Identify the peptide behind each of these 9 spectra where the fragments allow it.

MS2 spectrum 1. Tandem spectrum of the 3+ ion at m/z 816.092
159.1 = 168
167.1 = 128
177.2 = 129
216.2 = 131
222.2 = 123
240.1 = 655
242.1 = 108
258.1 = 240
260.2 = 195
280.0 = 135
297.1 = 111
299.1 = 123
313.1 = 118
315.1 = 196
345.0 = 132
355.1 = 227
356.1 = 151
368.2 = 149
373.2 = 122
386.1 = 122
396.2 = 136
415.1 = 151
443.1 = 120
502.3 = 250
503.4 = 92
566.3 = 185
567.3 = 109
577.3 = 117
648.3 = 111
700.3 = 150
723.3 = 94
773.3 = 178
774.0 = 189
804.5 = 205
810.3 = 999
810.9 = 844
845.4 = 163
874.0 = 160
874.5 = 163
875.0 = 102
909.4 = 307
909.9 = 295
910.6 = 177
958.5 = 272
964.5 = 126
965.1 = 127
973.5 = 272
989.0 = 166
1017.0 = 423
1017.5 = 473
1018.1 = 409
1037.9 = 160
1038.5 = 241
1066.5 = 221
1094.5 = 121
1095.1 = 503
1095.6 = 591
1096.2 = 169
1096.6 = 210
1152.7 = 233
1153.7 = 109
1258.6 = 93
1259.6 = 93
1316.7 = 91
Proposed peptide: EKGVSQAGVQFYH[+57.0215]DLIDELIK
Estimated probability: 0.55
Fragment matches:
- 240.1: b(2)-H2O+
- 258.1: b(2)+
- 260.2: y(2)+
- 297.1: b(3)-H2O+
- 315.1: b(3)+
- 373.2: y(3)+
- 396.2: b(4)-H2O+
- 502.3: y(4)+
- 503.4: y(4)+ iso1
- 566.3: b(11)++
- 648.3: b(12)++
- 700.3: b(7)+
- 773.3: y(20)+++
- 810.3: prec-H2O+++
- 845.4: y(13)++
- 874.0: y(14)++
- 909.4: y(15)++
- 958.5: y(8)+
- 1017.0: y(17)++
- 1037.9: b(18)++
- 1066.5: y(18)++
- 1095.1: y(19)++
- 1152.7: y(9)+
- 1153.7: y(9)+ iso1

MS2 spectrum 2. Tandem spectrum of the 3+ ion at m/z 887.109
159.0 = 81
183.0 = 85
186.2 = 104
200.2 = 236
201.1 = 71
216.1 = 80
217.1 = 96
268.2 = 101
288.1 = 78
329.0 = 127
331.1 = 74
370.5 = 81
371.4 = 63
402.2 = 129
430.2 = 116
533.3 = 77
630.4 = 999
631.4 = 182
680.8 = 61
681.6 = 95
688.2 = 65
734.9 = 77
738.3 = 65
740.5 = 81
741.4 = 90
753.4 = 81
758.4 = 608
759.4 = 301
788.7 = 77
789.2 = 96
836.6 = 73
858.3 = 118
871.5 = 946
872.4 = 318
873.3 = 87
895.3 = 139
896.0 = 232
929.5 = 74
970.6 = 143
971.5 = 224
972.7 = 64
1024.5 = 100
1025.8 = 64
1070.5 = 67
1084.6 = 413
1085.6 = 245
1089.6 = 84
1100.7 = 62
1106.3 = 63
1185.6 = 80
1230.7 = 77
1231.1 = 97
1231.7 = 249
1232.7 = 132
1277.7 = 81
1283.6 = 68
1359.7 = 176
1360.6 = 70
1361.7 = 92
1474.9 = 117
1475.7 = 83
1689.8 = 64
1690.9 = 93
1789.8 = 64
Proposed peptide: AQEMFGH[+57.0215]LLFGADTNVIQPMNIR
Estimated probability: 0.65
Fragment matches:
- 200.2: b(2)+
- 288.1: y(2)+
- 329.0: b(3)+
- 402.2: y(3)+
- 430.2: b(7)++
- 533.3: y(4)+
- 630.4: y(5)+
- 631.4: y(5)+ iso1
- 680.8: b(12)++
- 741.4: y(6)-NH3+
- 758.4: y(6)+
- 759.4: y(6)+ iso1
- 858.3: b(7)+
- 871.5: y(7)+
- 872.4: y(7)+ iso1
- 895.3: b(16)++
- 970.6: y(8)+
- 971.5: b(8)+
- 1084.6: y(9)+ or b(9)+
- 1100.7: y(19)++
- 1185.6: y(10)+
- 1230.7: y(21)++
- 1231.7: b(10)+
- 1232.7: b(10)+ iso1
- 1283.6: y(11)-NH3+
- 1359.7: b(12)+
- 1360.6: b(12)+ iso1
- 1689.8: b(15)+

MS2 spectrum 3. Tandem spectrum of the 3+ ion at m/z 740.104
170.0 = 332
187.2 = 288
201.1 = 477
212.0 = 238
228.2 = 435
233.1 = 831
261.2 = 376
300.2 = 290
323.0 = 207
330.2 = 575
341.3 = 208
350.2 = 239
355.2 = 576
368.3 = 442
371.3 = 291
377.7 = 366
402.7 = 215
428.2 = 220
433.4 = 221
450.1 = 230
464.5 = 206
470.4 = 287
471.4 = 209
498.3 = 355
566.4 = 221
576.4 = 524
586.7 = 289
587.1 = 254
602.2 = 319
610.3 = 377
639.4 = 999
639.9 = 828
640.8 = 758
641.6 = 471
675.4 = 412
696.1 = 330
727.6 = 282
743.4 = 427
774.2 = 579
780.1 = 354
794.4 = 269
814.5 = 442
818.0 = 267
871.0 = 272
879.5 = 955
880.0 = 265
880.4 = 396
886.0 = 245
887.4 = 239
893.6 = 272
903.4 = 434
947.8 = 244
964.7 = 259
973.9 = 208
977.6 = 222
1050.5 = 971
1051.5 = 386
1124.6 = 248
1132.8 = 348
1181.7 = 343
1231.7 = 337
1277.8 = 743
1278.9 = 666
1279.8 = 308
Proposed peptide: FISIPNGVLPPVLKPGVDISR
Estimated probability: 0.90
Fragment matches:
- 233.1: a(2)+
- 261.2: b(2)+
- 330.2: b(3)-H2O+
- 433.4: a(4)+
- 464.5: y(13)+++
- 639.4: y(12)++
- 696.1: y(13)++
- 743.4: y(7)+
- 774.2: y(15)++
- 879.5: y(17)++
- 1277.8: y(12)+
- 1278.9: y(12)+ iso1

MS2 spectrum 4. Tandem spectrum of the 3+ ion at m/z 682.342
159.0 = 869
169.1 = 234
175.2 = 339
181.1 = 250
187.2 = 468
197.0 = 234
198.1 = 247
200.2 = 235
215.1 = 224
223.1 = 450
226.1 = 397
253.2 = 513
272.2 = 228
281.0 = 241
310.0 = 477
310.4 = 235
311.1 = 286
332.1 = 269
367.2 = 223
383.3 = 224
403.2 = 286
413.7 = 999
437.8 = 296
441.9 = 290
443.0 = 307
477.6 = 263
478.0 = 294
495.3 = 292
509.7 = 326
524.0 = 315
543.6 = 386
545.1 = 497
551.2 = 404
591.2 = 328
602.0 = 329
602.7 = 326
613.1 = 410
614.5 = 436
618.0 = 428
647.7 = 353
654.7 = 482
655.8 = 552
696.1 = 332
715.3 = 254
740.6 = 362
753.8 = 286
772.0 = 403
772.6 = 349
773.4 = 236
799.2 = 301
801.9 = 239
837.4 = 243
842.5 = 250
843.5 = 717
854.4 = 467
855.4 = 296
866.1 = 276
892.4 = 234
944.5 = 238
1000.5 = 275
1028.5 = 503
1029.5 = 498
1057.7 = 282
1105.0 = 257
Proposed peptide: DHK[+57.0215]IVGFYGQAGEYLYK
Estimated probability: 0.55
Fragment matches:
- 253.2: b(2)+
- 310.0: y(2)+
- 509.7: b(8)++
- 551.2: b(4)+
- 602.0: b(10)++
- 715.3: y(5)+
- 837.4: b(7)-NH3+
- 843.5: y(7)+
- 854.4: b(7)+
- 855.4: b(7)+ iso1
- 1028.5: y(9)+

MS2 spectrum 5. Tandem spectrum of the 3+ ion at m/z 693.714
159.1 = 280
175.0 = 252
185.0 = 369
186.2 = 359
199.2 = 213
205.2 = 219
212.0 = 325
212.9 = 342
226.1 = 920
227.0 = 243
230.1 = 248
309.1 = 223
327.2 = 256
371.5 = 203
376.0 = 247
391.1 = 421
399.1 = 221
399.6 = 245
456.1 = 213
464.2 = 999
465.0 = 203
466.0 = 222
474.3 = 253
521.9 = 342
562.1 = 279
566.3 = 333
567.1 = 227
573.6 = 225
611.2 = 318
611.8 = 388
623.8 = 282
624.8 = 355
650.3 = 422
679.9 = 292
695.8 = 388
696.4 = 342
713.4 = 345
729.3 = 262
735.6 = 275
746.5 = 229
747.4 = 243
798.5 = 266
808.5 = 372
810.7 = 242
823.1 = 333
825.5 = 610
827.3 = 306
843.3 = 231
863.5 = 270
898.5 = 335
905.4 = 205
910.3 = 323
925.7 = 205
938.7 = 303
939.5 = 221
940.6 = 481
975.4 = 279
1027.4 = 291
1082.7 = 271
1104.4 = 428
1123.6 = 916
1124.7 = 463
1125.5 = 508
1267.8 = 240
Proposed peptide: QTLTK[+57.0215]TLLPQTFWPYGK
Estimated probability: 0.70
Fragment matches:
- 159.1: imm(W)
- 230.1: b(2)+
- 399.1: y(6)++
- 464.2: y(4)+
- 465.0: y(4)+ iso1
- 562.1: y(9)++
- 650.3: y(5)+
- 808.5: b(13)++
- 825.5: b(7)-H2O+
- 843.3: b(7)+
- 898.5: y(7)+
- 925.7: y(15)++
- 938.7: b(15)++
- 1123.6: y(9)+
- 1124.7: y(9)+ iso1

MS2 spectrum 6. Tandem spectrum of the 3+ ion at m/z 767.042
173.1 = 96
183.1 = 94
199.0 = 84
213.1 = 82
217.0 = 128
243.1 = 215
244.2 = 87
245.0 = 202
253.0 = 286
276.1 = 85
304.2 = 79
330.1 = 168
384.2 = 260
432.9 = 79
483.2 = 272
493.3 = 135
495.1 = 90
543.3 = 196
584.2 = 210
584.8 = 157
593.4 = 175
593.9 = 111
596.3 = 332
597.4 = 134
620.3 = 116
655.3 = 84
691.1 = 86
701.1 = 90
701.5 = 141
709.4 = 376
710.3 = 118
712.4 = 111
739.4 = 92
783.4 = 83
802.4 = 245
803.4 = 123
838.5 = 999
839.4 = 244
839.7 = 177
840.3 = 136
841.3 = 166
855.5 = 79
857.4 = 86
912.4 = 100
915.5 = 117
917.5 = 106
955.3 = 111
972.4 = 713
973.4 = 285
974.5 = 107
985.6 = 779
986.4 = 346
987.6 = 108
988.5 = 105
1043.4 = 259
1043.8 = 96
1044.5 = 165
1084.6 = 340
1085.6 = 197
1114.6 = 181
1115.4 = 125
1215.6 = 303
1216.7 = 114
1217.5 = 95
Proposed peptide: DHMVLLEFVTAAGITHGMDEL
Estimated probability: 0.99
Fragment matches:
- 253.0: b(2)+
- 384.2: b(3)+
- 483.2: b(4)+
- 493.3: b(8)++
- 593.4: b(10)++
- 596.3: b(5)+
- 597.4: b(5)+ iso1
- 709.4: b(6)+
- 710.3: b(6)+ iso1
- 802.4: y(7)+
- 803.4: y(7)+ iso1
- 838.5: b(7)+
- 839.4: b(7)+ iso1
- 915.5: y(8)+
- 972.4: y(9)+
- 973.4: y(9)+ iso1
- 985.6: b(8)+
- 986.4: b(8)+ iso1
- 1043.4: y(10)+
- 1084.6: b(9)+ or b(20)++
- 1114.6: y(11)+
- 1215.6: y(12)+
- 1216.7: y(12)+ iso1

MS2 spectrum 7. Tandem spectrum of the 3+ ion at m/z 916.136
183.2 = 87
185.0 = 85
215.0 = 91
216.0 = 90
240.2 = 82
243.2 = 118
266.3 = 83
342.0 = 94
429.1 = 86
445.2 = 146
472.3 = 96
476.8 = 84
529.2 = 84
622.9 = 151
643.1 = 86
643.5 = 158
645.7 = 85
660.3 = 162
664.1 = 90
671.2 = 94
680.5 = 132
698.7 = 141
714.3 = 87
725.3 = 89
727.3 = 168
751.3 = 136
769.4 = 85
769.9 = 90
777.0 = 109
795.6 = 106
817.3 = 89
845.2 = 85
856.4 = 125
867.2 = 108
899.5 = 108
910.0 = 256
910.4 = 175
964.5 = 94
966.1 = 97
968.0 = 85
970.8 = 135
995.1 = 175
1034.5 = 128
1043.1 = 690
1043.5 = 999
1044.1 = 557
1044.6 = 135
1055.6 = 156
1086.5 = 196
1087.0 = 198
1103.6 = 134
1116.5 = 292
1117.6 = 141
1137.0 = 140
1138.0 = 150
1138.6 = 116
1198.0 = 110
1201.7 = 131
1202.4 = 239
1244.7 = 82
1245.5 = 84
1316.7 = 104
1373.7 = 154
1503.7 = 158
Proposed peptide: TNKQTSPPFGLEAGTVFELKEEGHK at M+2
Estimated probability: 0.90
Fragment matches:
- 472.3: b(4)+
- 660.3: b(6)+
- 727.3: y(6)+
- 1043.5: y(19)++
- 1087.0: y(20)++
- 1116.5: y(9)+
- 1117.6: y(9)+ iso1
- 1137.0: y(21)++
- 1138.0: b(21)++
- 1316.7: y(11)+
- 1373.7: y(12)+

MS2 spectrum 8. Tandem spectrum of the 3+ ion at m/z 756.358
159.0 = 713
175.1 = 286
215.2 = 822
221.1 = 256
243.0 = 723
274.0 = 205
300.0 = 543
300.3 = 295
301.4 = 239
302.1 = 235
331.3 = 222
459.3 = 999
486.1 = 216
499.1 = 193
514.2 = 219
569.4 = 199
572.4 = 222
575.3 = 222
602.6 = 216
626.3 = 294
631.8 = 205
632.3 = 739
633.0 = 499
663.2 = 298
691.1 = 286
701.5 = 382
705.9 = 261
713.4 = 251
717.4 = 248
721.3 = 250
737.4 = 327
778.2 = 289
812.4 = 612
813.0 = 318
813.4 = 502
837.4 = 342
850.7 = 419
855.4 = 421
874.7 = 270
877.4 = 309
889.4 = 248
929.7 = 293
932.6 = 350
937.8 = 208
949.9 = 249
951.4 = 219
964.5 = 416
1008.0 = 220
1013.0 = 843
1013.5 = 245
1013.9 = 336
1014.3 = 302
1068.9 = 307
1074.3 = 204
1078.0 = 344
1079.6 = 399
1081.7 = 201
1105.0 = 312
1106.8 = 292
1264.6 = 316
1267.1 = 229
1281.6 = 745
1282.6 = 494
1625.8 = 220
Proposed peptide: LEGAGSEAGTLW[+15.9949]DDGAFDGVRK
Estimated probability: 0.40
Fragment matches:
- 215.2: a(2)+
- 243.0: b(2)+
- 300.0: b(3)+
- 459.3: y(4)+
- 626.3: b(7)-H2O+
- 721.3: y(6)+
- 812.4: y(15)++
- 855.4: b(10)-H2O+
- 964.5: y(9)+
- 1013.0: y(20)++
- 1078.0: y(21)++
- 1079.6: y(10)+
- 1281.6: y(11)+
- 1282.6: y(11)+ iso1

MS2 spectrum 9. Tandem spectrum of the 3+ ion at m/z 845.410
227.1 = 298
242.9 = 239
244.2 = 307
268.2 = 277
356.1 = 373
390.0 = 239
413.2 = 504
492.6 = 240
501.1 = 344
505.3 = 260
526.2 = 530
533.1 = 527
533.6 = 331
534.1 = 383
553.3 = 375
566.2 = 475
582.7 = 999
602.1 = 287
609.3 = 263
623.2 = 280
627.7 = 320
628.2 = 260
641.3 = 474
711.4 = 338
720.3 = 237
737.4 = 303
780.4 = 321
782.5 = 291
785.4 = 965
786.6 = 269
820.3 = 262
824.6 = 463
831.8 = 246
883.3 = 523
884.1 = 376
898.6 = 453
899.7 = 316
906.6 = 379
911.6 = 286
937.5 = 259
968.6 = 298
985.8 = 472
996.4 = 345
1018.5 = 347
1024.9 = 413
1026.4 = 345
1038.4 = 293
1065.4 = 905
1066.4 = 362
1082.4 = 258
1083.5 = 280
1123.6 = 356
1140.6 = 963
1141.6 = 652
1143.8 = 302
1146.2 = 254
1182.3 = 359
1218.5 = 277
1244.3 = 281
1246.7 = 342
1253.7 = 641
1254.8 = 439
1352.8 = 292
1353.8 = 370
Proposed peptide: M[+15.9949]PC[+57.0215]AEDYLSVVLNQLC[+57.0215]VLHEK
Estimated probability: 0.70
Alternative assignments: MP[+15.9949]C[+57.0215]AEDYLSVVLNQLC[+57.0215]VLHEK (confidence 0.05)
These differ only in where the modification sits.
Fragment matches (best match):
- 227.1: b(2)-H2O+
- 413.2: y(3)+
- 526.2: y(4)+
- 582.7: b(10)-H2O++
- 627.7: y(10)++
- 641.3: b(11)++
- 720.3: b(6)+
- 785.4: y(6)+
- 883.3: b(7)+
- 898.6: y(7)+
- 899.7: y(7)+ iso1
- 996.4: b(8)+
- 1026.4: y(8)+
- 1065.4: y(18)++ or b(9)-H2O+
- 1083.5: b(9)+
- 1140.6: y(9)+
- 1141.6: y(9)+ iso1
- 1253.7: y(10)+
- 1254.8: y(10)+ iso1
- 1352.8: y(11)+

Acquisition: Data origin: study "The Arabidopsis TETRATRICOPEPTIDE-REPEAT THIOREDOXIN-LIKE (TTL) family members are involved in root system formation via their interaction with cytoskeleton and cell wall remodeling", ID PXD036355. Sample source (organism): Arabidopsis thaliana. The digesting enzyme was trypsin. What were the spectra measured on? Orbitrap Fusion. Low-resolution MS/MS; allow 0.5 m/z on fragment masses.